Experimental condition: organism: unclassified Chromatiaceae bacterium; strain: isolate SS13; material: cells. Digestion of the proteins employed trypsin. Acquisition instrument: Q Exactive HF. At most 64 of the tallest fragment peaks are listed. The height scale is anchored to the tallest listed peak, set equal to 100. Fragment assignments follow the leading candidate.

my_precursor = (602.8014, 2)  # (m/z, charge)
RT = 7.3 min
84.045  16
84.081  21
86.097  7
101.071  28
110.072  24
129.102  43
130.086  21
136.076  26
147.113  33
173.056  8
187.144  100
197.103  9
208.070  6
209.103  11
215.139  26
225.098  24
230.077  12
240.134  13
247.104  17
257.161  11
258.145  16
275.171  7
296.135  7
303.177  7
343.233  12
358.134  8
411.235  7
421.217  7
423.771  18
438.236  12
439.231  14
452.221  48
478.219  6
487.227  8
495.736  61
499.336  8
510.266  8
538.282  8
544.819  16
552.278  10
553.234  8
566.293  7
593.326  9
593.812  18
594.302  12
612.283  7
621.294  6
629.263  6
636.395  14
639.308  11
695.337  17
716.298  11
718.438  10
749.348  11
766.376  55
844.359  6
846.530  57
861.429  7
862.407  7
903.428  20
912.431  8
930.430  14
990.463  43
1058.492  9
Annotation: 147.11 y1 +K, 275.17 y2 +Q, 438.24 y3 +Y, 566.29 y4 +Q, 695.34 y5 +E, 766.38 y6 +A, 903.43 y7 +H, 452.22 y7^2+, 990.46 y8 +S, 495.74 y8^2+, 552.28 y9^2+ +L, 215.14 b2 +TL, 439.23 b4 +SH, 510.27 b5 +A, 639.31 b6 +E, 930.43 b8 +QY, 1058.49 b9 +Q, 129.10 y1-H2O, 130.09 y1-NH3, 257.16 y2-H2O, 258.15 y2-NH3, 487.23 y8-NH3^2+, 421.22 b4-H2O, 621.29 b6-H2O, 912.43 b8-H2O, 187.14 a2, 411.24 a4, 197.10 int SH-CO, 209.10 int HA, 225.10 int SH, 296.14 int SHA, 84.05 imm(E-H2O), 84.08 imm(K-NH3), 86.10 imm(L/I), 101.07 imm(Q), 110.07 imm(H), 136.08 imm(Y)
Sequences that fit:
* TLSHAEQYQK (0.99)
Calculated mass: 1203.5884 Da
Precursor mass error: -0.1 ppm
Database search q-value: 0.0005
Precursor neutral mass: 1203.588 Da